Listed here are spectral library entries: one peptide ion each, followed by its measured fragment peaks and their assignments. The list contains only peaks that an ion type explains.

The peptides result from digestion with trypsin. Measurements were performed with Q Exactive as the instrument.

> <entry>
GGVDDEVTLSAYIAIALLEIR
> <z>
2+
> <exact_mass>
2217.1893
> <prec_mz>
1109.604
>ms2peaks
175.119[32.4] y1
183.113[5.4] int VT-H2O
201.123[6.0] int VT
214.118[12.7] b3
215.103[5.1] int VD
231.061[13.2] int DD
245.076[16.1] int DE
271.175[5.4] y2-NH3
272.122[5.1] int GVD
288.203[50.2] y2
329.145[15.0] b4
330.128[5.9] int VDD
342.093[5.3] int DDE-H2O
344.145[7.3] int DEV
348.192[4.8] int AYI
360.103[28.8] int DDE
369.250[6.9] int IAIA
417.249[10.7] y3
419.231[4.7] int AYIA
426.160[14.4] b5-H2O
444.171[13.6] b5
459.171[12.4] int VDDE
530.331[11.2] y4
545.220[7.8] a6
555.204[14.2] b6-H2O
573.214[12.8] b6
643.414[12.2] y5
654.271[5.3] b7-H2O
714.450[30.9] y6
827.535[16.0] y7
898.571[37.7] y8
1011.655[28.1] y9
1174.719[44.5] y10
1245.756[43.8] y11
1332.787[100.0] y12
1445.872[39.8] y13
1528.907[4.8] y14-H2O
1546.919[78.4] y14
1645.988[19.8] y15
Chance of being right: 99%

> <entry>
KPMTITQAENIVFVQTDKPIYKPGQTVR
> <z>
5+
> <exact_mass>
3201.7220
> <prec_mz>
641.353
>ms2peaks
120.081[47.8] imm. F
136.076[11.7] imm. Y
155.082[5.8] int PG
175.119[11.5] y1
183.149[7.5] int PI-CO
185.165[9.1] int IV-CO
200.139[31.8] int NI-CO
201.087[9.1] int AE
211.144[6.7] int PI
212.103[8.7] int TQ-H2O
213.160[5.8] int IV
219.149[50.3] int VF-CO
226.083[7.6] int EN-H2O
226.154[9.5] b2
228.134[26.1] int NI
230.114[12.9] int TQ
244.093[10.4] int EN
244.129[6.7] int DK
247.144[35.7] int VF
292.165[10.7] int YK
315.130[8.4] int AEN
327.201[10.0] int NIV
327.686[6.5] b6-H2O++
329.187[17.8] y6++
330.149[8.4] int PMT
357.192[6.0] b3
458.242[13.9] b4
502.303[6.4] int KPIY
560.316[10.9] y5
571.328[24.3] b5
577.327[6.3] y15+++
579.834[18.8] y10++
643.882[18.4] y11++
654.365[14.5] b6-H2O
657.368[100.0] y6
672.376[12.4] b6
751.920[16.7] y13++
785.463[15.0] y7
800.432[18.0] b7
806.942[8.3] y14-H2O++
807.439[19.3] y14-NH3++
815.950[15.9] y14++
865.482[18.0] y15++
871.471[14.0] b8
939.018[15.9] y16++
948.526[17.8] y8
988.552[7.4] y17++
1000.510[6.0] b9
1114.554[12.2] b10
1158.663[55.9] y10
Chance of being right: 99%

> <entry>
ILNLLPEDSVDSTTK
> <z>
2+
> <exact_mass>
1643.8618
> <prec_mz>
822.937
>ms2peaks
129.102[8.4] y1-H2O
130.086[3.6] y1-NH3
147.113[5.5] y1
199.108[3.2] int PE-CO
199.180[24.3] a2
200.139[17.0] int LN-CO
227.103[5.9] int PE
227.175[31.9] b2
228.134[35.1] int LN
248.161[3.8] y2
302.134[2.3] int DSV
313.224[5.2] a3
323.208[2.6] b3-H2O
324.191[4.1] b3-NH3
341.218[100.0] b3
342.130[14.3] int PED
349.209[3.5] y3
426.307[14.5] a4
429.161[7.5] int PEDS
436.240[16.4] y4
454.302[20.2] b4
528.230[3.5] int PEDSV
539.746[3.1] y10++
551.268[15.9] y5
643.257[13.1] int PEDSVD
650.338[4.0] y6
737.370[11.3] y7
852.395[7.5] y8
981.433[3.4] y9
1060.477[7.4] y10-H2O
1078.489[69.0] y10
1191.574[10.2] y11
Chance of being right: 99%

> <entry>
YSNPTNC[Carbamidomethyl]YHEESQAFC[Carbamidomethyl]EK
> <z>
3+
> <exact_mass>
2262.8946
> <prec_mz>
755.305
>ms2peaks
120.081[10.0] imm. F
129.102[12.2] y1-H2O
130.086[5.9] y1-NH3
133.043[7.8] imm. C(cam)
136.076[100.0] imm. Y
147.113[9.5] y1
171.113[3.9] int PT-CO
199.108[2.8] int PT
202.082[3.0] int SN
216.098[3.4] int TN
223.108[17.3] a2
233.092[4.4] b2-H2O
251.102[8.9] b2
258.145[8.2] y2-H2O
262.086[2.3] int C[Carbamidomethyl]E-CO
267.110[2.7] int HE
275.081[2.2] int NC[Carbamidomethyl]
276.156[6.3] y2
290.081[5.7] int C[Carbamidomethyl]E
295.139[2.8] int NPT-H2O
301.130[2.4] int YH
313.151[2.8] int NPT
347.134[3.7] b3-H2O
365.147[2.3] b3
418.175[3.2] y3-H2O
436.186[19.0] y3
473.184[2.0] int PTNC[Carbamidomethyl]
583.254[12.8] y4
632.768[4.8] y10++
654.293[10.0] y5
773.307[3.5] int PTNC[Carbamidomethyl]YH
782.353[2.1] y6
794.319[2.2] y12++
851.338[3.9] y13++
869.381[8.1] y7
892.860[2.1] y14-H2O++
901.858[3.6] y14++
902.357[6.5] y14++ 13C
941.385[2.3] y15-H2O++
950.386[8.5] y15++
998.421[6.1] y8
1119.434[2.6] b9-H2O
1127.471[8.7] y9
1264.519[8.8] y10
1427.597[3.7] y11
Chance of being right: 99%